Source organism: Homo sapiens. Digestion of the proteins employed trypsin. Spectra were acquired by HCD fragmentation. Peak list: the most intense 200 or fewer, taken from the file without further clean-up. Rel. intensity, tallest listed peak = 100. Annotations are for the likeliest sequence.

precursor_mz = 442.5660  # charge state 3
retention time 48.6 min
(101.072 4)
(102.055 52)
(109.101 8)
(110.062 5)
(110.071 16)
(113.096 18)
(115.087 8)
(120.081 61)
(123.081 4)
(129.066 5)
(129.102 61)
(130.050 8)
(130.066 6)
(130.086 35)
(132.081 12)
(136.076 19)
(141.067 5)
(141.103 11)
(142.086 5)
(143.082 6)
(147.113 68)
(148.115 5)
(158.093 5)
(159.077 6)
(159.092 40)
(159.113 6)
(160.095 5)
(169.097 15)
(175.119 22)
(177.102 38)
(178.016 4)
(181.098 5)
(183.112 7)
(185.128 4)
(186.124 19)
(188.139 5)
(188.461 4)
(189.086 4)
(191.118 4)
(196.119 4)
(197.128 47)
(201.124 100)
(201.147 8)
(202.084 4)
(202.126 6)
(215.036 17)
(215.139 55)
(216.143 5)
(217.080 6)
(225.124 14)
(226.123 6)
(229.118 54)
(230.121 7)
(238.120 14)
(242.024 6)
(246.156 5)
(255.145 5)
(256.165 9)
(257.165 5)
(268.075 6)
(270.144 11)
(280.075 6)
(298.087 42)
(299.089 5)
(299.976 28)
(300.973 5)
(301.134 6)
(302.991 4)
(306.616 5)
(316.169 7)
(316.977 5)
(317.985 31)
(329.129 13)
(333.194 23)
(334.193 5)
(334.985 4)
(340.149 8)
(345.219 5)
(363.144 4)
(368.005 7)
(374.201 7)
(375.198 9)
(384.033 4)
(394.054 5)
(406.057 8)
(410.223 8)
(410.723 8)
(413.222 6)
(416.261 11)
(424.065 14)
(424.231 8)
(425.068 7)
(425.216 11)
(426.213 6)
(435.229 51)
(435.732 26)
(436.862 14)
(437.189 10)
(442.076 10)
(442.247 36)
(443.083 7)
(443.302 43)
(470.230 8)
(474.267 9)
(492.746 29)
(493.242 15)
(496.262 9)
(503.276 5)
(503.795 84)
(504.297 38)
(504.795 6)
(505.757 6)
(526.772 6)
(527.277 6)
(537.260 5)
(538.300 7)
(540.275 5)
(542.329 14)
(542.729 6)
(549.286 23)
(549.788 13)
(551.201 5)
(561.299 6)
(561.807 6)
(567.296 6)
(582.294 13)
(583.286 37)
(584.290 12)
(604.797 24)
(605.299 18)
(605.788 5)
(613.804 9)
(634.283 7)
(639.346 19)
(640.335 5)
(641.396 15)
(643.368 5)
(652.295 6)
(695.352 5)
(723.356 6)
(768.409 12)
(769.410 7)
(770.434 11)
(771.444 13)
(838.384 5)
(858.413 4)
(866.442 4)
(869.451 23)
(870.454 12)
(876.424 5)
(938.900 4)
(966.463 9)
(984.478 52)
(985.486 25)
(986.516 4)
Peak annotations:
- 147.113: y1 +K
- 333.194: y2 +W
- 496.262: y3 +Y
- 583.286: y4 +S
- 768.409: y5 +K[Carbamidomethyl]
- 869.451: y6 +T
- 435.229: y6++
- 984.478: y7 +D
- 492.746: y7++
- 549.286: y8++ +I
- 613.804: y9++ +E
- 229.118: b2 +VE
- 129.102: y1-H2O
- 130.086: y1-NH3
- 316.169: y2-NH3
- 966.463: y7-H2O
- 604.797: y9-H2O++
- 540.275: b5-H2O
- 201.124: a2
- 374.201: int. TK[Carbamidomethyl]S
- 102.055: imm E
- 136.076: imm Y
- 159.092: imm W
- 148.115: y1 isotope
- 160.095: imm W isotope
- 202.126: a2 isotope
- 230.121: b2 isotope
- 435.732: y6++ isotope
- 549.788: y8++ isotope
- 584.290: y4 isotope
- 605.299: y9-H2O++ isotope
- 769.410: y5 isotope
- 870.454: y6 isotope
- 985.486: y7 isotope
Best candidate: VEIDTK[Carbamidomethyl]SYWK
Assignment confidence: 45%
Alternative assignments: VELDTK[Carbamidomethyl]SYWK [45%]
The sequence fits with Ile and with Leu.
Measured neutral mass: 1324.676 Da